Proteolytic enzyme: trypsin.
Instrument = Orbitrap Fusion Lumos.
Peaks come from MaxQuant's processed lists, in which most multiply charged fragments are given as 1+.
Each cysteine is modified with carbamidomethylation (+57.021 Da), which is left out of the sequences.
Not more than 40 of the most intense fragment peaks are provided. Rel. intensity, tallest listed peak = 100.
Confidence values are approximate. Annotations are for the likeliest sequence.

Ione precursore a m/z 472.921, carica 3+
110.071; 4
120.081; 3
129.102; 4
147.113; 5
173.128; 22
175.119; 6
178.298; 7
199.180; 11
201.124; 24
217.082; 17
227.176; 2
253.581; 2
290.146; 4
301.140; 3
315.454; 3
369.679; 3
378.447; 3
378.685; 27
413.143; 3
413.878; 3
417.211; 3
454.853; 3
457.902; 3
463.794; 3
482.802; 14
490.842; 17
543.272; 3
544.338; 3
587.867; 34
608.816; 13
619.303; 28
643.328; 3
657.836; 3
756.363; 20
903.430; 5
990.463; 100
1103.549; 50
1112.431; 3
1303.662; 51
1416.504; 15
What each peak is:
- y1+ +R, 175.119
- y2+ +D, 290.146
- y5+ +SLE, 619.303
- y6+ +H, 756.363
- y6++, 378.685
- y7+ +F, 903.430
- y8+ +S, 990.463
- y9+ +I, 1103.549
- y10++ +I, 608.816
- y11+ +S, 1303.662
- b2+ +LS, 201.124
- y6-H2O++, 369.679
- y9-H2O++, 543.272
- y11-H2O++, 643.328
- a2+, 173.128
- internal II-CO, 199.180
- internal II, 227.176
- imm. H, 110.071
- imm. F, 120.081
Interpretation: LSIISFHSLEDR
Probability correct: 99%
PTMs: none | Formula: C63H101N17O20 | Intensity explained: 72% | Precursor neutral mass: 1415.741 Da | Stretches of unproven order: S8-E10